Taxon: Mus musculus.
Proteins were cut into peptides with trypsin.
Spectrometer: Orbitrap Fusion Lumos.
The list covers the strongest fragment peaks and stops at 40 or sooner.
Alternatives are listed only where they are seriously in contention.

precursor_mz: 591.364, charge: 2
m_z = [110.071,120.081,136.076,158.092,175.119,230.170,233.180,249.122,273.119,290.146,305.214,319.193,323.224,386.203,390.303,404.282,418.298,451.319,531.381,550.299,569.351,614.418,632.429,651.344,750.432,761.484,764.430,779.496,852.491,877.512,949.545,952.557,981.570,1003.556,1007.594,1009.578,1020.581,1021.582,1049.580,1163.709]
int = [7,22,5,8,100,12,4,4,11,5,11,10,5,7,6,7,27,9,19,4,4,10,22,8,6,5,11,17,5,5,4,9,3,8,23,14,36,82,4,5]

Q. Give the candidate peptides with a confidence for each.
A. {"[TMTpro]-LLTFLDR": "almost certain"}

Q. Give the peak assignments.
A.
mz,ion
120.081,F immonium
158.092,y1-NH3
175.119,y1
249.122,TF internal
273.119,y2-NH3
290.146,y2
305.214,cleaved tag
386.203,y3-NH3
390.303,a1
418.298,b1
531.381,b2
550.299,y4
614.418,b3-H2O
632.429,b3
651.344,y5
761.484,b4-H2O
764.430,y6
779.496,b4

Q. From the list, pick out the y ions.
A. y1, y2, y4, y5 and y6.

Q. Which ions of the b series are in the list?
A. b1, b2, b3 and b4.

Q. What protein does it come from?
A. Neuroblastoma amplified sequence (Nbas, E9Q411), residues 687 to 693.

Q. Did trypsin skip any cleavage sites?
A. Zero.